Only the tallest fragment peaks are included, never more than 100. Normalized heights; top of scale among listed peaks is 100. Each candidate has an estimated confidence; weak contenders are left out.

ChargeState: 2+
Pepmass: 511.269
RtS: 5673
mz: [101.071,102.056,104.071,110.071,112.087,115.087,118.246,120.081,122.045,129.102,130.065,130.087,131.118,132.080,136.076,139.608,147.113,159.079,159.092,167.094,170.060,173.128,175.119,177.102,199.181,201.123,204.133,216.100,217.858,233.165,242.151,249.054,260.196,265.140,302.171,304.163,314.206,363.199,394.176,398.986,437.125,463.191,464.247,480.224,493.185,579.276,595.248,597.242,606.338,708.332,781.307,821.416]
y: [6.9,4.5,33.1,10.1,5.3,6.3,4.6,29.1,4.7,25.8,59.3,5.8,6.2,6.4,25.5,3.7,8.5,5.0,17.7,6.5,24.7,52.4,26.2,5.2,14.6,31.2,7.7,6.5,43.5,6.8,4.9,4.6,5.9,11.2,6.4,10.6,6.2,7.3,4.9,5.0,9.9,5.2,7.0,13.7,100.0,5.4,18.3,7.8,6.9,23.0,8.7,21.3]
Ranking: {"SLLLDW[+3.9949]DR": "90%"}
Mods: oxidation to kynurenine on W6
Molecular formula: C45H72N12O15
Theoretical neutral mass: 1020.5240 Da
Protein match: DNA topoisomerase 3-beta-1 (TOP3B, O95985)
What each peak is: 112.087 -> immonium R-NH3 | 159.092 -> immonium W | 173.128 -> a2 | 175.119 -> y1 | 201.123 -> b2 | 314.206 -> b3 | 463.191 -> y3-NH3 | 480.224 -> y3 | 595.248 -> y4 | 708.332 -> y5 | 821.416 -> y6

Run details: Sample organism: Homo sapiens. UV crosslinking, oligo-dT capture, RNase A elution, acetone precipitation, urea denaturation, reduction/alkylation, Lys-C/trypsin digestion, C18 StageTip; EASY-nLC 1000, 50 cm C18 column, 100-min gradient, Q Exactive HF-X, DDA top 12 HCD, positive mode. Conditions of this sample: material: CD4+ T helper cells (TH0 culture); treatment: UV crosslinking; extract: oligo-dT RNA interactome capture eluate, RNase treated. The sample was digested using trypsin. Fragmentation = HCD.